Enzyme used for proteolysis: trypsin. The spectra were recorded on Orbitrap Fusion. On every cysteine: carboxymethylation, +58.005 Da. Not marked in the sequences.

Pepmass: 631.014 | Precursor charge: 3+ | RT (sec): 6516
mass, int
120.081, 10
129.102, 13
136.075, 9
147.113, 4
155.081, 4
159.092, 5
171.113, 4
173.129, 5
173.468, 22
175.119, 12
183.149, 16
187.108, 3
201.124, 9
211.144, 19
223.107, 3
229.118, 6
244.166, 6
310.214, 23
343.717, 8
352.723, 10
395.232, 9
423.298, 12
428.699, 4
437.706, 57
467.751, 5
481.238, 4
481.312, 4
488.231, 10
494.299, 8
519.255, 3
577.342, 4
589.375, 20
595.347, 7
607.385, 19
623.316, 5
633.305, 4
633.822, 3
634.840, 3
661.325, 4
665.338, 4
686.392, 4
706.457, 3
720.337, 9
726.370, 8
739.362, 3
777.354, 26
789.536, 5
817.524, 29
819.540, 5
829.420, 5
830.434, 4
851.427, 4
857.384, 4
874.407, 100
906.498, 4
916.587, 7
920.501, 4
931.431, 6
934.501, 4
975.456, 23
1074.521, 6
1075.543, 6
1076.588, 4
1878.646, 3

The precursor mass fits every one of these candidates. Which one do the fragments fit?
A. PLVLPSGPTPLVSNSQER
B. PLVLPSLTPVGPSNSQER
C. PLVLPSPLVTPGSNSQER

Selected: C, PLVLPSPLVTPGSNSQER.

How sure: very high
Peak identities:
- y_1, 175.12
- y_4, 519.26
- y_5, 633.31
- y_6, 720.34
- y_7, 777.35
- y_8, 874.41
- y_8^2, 437.71
- y_9, 975.46
- y_9^2, 488.23
- y_10, 1074.52
- b_2, 211.14
- b_3, 310.21
- b_4, 423.30
- b_6, 607.39
- b_8, 817.52
- b_9, 916.59
- y_8-NH3, 857.38
- y_8-H2O^2, 428.70
- y_12-H2O^2, 633.82
- y_14-NH3^2, 726.37
- b_6-H2O, 589.38
- a_2, 183.15
- PG internal, 155.08
- VT-CO internal, 173.13
- VT internal, 201.12
- LPSP internal, 395.23
- PSPLV internal, 494.30
- PSPLVT internal, 595.35